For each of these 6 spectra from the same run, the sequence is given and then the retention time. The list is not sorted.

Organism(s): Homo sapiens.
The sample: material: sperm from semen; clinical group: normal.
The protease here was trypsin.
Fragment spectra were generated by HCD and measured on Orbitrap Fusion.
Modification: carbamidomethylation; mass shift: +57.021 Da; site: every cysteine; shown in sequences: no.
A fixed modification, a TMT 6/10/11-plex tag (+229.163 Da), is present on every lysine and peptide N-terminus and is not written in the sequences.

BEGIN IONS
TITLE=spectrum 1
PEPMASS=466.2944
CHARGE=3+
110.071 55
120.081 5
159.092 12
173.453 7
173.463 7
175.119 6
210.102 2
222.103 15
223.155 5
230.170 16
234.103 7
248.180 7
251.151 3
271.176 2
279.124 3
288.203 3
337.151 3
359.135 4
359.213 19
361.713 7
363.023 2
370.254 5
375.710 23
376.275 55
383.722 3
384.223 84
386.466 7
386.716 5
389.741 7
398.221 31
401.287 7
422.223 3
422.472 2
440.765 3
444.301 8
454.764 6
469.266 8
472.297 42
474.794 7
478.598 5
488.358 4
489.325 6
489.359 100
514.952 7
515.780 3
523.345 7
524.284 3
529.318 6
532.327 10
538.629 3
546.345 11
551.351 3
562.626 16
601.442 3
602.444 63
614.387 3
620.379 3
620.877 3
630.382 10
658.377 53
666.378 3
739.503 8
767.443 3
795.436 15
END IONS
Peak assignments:
110.071 → Imm-H
159.092 → Imm-W
223.155 → internal HL-CO
230.170 → whole tag
251.151 → internal HL
359.213 → b1
370.254 → y4++
376.275 → y1
398.221 → b4++
444.301 → a2
454.764 → b5++
472.297 → b2
489.359 → y2
602.444 → y3
630.382 → a3
658.377 → b3
739.503 → y4
767.443 → a4
795.436 → b4
Proposed sequence: EIWHLLK
Match probability: 0.99
RT (min): 28.7

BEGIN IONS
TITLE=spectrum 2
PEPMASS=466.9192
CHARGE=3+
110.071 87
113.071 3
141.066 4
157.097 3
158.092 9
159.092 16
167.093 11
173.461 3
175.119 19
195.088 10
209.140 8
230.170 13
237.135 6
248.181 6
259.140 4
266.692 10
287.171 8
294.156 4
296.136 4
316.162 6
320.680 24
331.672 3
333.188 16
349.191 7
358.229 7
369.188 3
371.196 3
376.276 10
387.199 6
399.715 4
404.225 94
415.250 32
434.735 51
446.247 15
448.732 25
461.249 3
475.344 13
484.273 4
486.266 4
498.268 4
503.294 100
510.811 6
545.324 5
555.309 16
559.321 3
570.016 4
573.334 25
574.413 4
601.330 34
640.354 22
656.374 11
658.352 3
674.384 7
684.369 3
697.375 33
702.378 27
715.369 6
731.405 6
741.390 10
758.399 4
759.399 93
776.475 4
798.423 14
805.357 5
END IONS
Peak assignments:
110.071 → Imm-H
158.092 → y1-NH3
159.092 → Imm-W
167.093 → internal GH-CO
175.119 → y1
195.088 → internal GH
209.140 → internal HV-CO
230.170 → whole tag
237.135 → internal HV
259.140 → y2-NH3
294.156 → internal GHV
296.136 → internal TGH
316.162 → y3-NH3
320.680 → y6++
333.188 → y3
349.191 → y7++
358.229 → b2
387.199 → y4-NH3
399.715 → y8++
404.225 → y4
415.250 → b3
448.732 → b7++
461.249 → precursor-NH3+++
486.266 → y5-NH3
498.268 → b8++
503.294 → y5
573.334 → a4
601.330 → b4
640.354 → y6
674.384 → a5
684.369 → b5-H2O
697.375 → y7
702.378 → b5
731.405 → a6
741.390 → b6-H2O
759.399 → b6
798.423 → y8
Proposed sequence: GAGWTGHVAGTR
Match probability: 0.99
RT (min): 14.1

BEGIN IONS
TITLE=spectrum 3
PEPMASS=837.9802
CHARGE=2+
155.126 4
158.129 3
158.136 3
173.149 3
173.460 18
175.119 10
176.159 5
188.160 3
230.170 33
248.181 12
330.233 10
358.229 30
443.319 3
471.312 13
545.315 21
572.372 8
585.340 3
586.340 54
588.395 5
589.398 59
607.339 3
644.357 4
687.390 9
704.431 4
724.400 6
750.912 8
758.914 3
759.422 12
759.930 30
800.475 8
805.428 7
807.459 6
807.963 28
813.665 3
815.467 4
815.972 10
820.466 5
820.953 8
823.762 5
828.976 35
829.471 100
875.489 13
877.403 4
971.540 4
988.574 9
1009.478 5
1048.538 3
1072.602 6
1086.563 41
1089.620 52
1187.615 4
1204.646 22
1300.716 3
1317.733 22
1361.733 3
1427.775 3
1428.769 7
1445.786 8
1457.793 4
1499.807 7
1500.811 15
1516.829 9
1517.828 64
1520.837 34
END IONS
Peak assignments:
175.119 → y1
230.170 → whole tag
330.233 → a1
358.229 → b1
443.319 → a2
471.312 → b2
545.315 → y8++
572.372 → y3-NH3
586.340 → b3
589.398 → y3
644.357 → internal GNDK
687.390 → b4
704.431 → y4
800.475 → b5
828.976 → precursor-H2O++
829.471 → precursor-NH3++
875.489 → y6
971.540 → b7
988.574 → y7
1072.602 → y8-NH3
1086.563 → b8
1089.620 → y8
1187.615 → y9-NH3
1204.646 → y9
1300.716 → y10-NH3
1317.733 → y10
Proposed sequence: QLDTLGNDKGR
Match probability: 0.99
RT (min): 17.1

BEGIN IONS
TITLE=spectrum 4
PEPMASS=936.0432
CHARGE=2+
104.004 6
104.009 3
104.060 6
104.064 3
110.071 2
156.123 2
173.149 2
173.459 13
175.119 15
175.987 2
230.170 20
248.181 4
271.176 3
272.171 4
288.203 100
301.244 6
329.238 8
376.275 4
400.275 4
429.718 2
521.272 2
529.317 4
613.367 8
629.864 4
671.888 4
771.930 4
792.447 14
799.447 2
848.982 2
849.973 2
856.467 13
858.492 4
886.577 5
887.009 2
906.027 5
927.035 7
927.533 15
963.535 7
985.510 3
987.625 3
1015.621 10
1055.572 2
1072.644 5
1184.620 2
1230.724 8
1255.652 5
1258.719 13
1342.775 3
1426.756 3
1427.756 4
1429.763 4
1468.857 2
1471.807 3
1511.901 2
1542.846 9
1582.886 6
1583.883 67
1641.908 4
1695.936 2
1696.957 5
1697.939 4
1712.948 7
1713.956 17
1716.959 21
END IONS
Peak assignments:
175.119 → y1
230.170 → whole tag
271.176 → y2-NH3
288.203 → y2
301.244 → a1
329.238 → b1
400.275 → b2
529.317 → b3
613.367 → y5
629.864 → b7++
671.888 → y9++
771.930 → y11++
792.447 → b10++
799.447 → y6
848.982 → b11++
856.467 → y7
886.577 → b4
927.035 → precursor-H2O++
927.533 → precursor-NH3++
985.510 → y8
987.625 → a5
1015.621 → b5
1072.644 → b6
1230.724 → a7
1258.719 → b7
1342.775 → y9
1468.857 → b9
1471.807 → y10
1542.846 → y11
1583.883 → b10
1696.957 → b11
Proposed sequence: VAEKEGWPLDIR
Match probability: 0.99
RT (min): 26.5

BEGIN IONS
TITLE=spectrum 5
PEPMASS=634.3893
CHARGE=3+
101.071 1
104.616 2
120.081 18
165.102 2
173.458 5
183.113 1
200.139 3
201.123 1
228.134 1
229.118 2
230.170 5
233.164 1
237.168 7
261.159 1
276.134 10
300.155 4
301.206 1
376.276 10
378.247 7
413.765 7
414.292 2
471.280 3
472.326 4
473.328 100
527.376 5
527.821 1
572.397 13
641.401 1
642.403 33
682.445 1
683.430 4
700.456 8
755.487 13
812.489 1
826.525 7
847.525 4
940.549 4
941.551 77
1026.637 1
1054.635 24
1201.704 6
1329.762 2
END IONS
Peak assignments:
101.071 → Imm-Q
120.081 → Imm-F
200.139 → internal QV-CO
201.123 → internal LD-CO
228.134 → internal QV
229.118 → internal LD
230.170 → whole tag
233.164 → internal LF-CO
237.168 → y2++
261.159 → internal LF
276.134 → internal FQ
300.155 → internal DIA
301.206 → b1
376.276 → y1
414.292 → b2
473.328 → y2
527.376 → b3
572.397 → y3
642.403 → b4
682.445 → y4-H2O
683.430 → y4-NH3
700.456 → y4
755.487 → b5
826.525 → b6
847.525 → y5
941.551 → b7
1026.637 → a8
1054.635 → b8
1201.704 → b9
1329.762 → b10
Proposed sequence: ALLDIADLFQVPK
Match probability: 0.99
RT (min): 38.0

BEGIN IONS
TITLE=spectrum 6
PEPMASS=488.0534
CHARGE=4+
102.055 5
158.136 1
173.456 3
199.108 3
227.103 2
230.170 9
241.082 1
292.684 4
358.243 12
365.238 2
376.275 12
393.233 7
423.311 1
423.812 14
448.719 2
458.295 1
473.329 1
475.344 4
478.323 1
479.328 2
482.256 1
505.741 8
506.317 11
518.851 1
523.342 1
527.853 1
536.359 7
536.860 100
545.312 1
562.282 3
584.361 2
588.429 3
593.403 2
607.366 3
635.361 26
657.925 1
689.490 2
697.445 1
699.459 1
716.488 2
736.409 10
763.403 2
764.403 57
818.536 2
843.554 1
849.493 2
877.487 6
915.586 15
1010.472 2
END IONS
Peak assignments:
102.055 → Imm-E
199.108 → internal PE-CO
227.103 → internal PE
230.170 → whole tag
358.243 → y5+++
365.238 → a1
376.275 → y1
393.233 → b1
423.812 → y3++
478.323 → a2
479.328 → y4-H2O++
506.317 → b2
527.853 → y5-H2O++
536.860 → y5++
584.361 → internal PEK
593.403 → y6++
607.366 → a3
635.361 → b3
657.925 → y7++
697.445 → internal LPEK
736.409 → a4
764.403 → b4
849.493 → a5
877.487 → b5
Proposed sequence: YLEELPEKLK
Match probability: 0.99
RT (min): 27.7